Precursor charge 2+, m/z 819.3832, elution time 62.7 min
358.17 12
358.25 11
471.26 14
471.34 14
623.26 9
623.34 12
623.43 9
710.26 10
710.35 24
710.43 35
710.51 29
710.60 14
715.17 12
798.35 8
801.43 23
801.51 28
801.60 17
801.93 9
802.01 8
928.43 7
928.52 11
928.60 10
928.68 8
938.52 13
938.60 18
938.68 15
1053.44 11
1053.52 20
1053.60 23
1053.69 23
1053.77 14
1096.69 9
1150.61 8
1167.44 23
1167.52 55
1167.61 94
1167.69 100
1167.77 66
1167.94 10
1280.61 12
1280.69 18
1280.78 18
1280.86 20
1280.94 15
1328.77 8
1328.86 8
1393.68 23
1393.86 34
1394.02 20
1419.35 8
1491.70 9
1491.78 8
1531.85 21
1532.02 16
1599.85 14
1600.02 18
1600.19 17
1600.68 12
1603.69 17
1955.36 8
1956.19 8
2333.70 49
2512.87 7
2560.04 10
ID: N[Deamidated]ELINDDLSNQAYK - 0.85; else something unlisted - 0.15
Chemical formula: C69H108N18O28
Matched intensity: 25%
Cleavages seen: 9 of 13
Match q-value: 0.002
Protein match: Glucose-6-phosphate isomerase (pgi, Q6MTA3)
Observed mass: 1636.752 Da
Identified fragments: y5 = 623.34; y6 = 710.43; y8 = 938.60; y9 = 1053.69; y10 = 1167.69; y11 = 1280.86; y12 = 1393.86; b3 = 358.17; b4 = 471.26; b8 = 928.52; b12 = 1328.77; b13 = 1491.70; y10-NH3 = 1150.61; b7-NH3 = 798.35

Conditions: Organisms in this study: Mycoplasmoides genitalium G37 and Mycoplasma mycoides subsp. capri str. GM12. Experimental condition: strain: JCVI-Syn3A; material: membrane-enriched cell fraction; genotype: synthetic minimal genome; medium: SP4 medium with 3 mg/mL maltose; time: stationary phase; extract: trypsin/Lys-C digest, C18 cleanup. The peptides come from proteins digested with trypsin. Spectra were acquired on LTQ Orbitrap Velos Pro. Fragment m/z values are accurate only to about 0.5.